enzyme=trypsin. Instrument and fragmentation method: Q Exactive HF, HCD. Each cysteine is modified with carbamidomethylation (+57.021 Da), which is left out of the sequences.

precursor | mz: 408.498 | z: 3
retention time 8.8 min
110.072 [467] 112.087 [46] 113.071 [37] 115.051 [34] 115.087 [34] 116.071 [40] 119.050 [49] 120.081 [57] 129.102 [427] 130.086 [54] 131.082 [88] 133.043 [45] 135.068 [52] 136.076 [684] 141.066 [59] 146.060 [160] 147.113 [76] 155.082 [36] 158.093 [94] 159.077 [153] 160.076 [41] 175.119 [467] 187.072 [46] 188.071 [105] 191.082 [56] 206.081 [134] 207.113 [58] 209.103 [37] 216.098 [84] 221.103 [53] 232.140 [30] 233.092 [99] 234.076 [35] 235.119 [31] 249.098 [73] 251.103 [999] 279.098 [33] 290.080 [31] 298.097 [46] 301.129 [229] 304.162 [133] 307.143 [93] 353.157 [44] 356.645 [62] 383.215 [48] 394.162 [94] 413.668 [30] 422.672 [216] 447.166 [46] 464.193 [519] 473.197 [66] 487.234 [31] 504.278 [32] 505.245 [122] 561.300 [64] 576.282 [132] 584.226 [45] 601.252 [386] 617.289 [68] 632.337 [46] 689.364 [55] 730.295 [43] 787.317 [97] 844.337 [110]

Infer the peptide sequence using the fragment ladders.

Precursor at m/z 408.498 and 3+, hence neutral mass 1222.472 Da.

y series, read from the C-terminus, beginning at water plus a proton (19.018):
y1 175.119: +156.101 = R
y2 304.162: +129.043 = E
y3 464.193: +160.031 = C(+57.02)
y4 601.252: +137.059 = H
y5 730.295: +129.043 = E
y6 787.317: +57.022 = G
y7 844.337: +57.020 = G
Step from the last y ion to MH+: 379.14 = residues not identified by this step

So far the sequence reads [gap 379.14]GGEHCER, with masses in place of the unread parts.

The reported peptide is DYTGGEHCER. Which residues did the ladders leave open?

The gap of 379.14 is DYT, calculated 379.138.
The whole peptide comes to 1222.467 Da, against 1222.472 measured.

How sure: secure
Fragment assignments: [(110.072, "immonium H"), (112.087, "immonium R-NH3"), (115.051, "internal-GG"), (131.082, "internal-TG-CO"), (133.043, "immonium C(cam)"), (136.076, "immonium Y"), (141.066, "internal-TG-H2O"), (158.093, "y1-NH3"), (159.077, "internal-TG"), (175.119, "y1"), (187.072, "internal-GE"), (216.098, "internal-TGG"), (251.103, "a2"), (279.098, "b2"), (290.080, "internal-CE"), (298.097, "internal-HC"), (301.129, "y4++"), (304.162, "y2"), (356.645, "y5-H2O++"), (394.162, "y6++"), (413.668, "y7-H2O++"), (422.672, "y7++"), (447.166, "y3-NH3"), (464.193, "y3"), (473.197, "y8++"), (584.226, "y4-NH3"), (601.252, "y4"), (730.295, "y5"), (787.317, "y6"), (844.337, "y7")]